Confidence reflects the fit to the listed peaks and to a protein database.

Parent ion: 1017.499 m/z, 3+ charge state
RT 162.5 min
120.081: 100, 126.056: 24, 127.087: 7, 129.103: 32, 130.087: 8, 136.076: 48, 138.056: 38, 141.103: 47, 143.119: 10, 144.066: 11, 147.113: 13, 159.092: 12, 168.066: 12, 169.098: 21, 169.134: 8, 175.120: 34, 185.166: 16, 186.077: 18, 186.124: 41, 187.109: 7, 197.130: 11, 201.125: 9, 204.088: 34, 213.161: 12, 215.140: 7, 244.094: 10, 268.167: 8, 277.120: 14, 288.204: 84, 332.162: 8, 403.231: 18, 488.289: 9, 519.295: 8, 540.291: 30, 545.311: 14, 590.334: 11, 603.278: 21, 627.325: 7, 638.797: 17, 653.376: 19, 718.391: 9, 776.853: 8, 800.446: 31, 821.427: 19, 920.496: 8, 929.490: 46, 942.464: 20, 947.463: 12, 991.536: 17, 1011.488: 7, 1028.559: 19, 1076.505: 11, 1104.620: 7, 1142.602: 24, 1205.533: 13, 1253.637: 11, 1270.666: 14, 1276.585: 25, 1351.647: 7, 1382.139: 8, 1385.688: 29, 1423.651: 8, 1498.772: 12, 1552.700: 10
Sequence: (+57.02)-KYGLAGANDEEAFEIDQNVEFLHDIR
Chance of being right: 55%
Alternative assignments: K(+57.02)YGLAGANDEEAFEIDQNVEFLHDIR - 30%; another sequence or form - 15%
Source protein: glutathione transferase (692631, Q7Z1E3)
Residues: 74-99
Organism: Bombyx mori
Identified fragments for the first candidate: 120.081 [F immonium], 136.076 [Y immonium], 175.120 [y1], 186.124 [b1], 244.094 [internal DQ], 277.120 [internal FE], 288.204 [y2], 332.162 [b2-NH3], 403.231 [y3], 519.295 [b4], 540.291 [y4], 590.334 [b5], 603.278 [b11²⁺], 627.325 [y10-NH3²⁺], 638.797 [b12²⁺], 653.376 [y5], 718.391 [b7], 776.853 [b14²⁺], 800.446 [y6], 929.490 [y7], 947.463 [b9], 1011.488 [prec-H2O³⁺], 1028.559 [y8], 1076.505 [b10], 1142.602 [y9], 1253.637 [y10-NH3], 1270.666 [y10], 1276.585 [b12], 1351.647 [y24²⁺], 1382.139 [b24²⁺], 1385.688 [y11], 1423.651 [b13], 1498.772 [y12], 1552.700 [b14]

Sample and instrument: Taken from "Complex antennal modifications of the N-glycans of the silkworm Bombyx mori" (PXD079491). Sampled organism(s): Bombyx mori. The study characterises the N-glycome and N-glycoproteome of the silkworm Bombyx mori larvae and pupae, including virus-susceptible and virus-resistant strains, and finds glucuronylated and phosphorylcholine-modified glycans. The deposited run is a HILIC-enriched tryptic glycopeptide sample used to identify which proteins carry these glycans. Sample details: extract: HILIC glycopeptide enrichment, trypsin in-solution digest. Protein cleavage by trypsin. MS/MS on Q Exactive HF, fragmentation by HCD.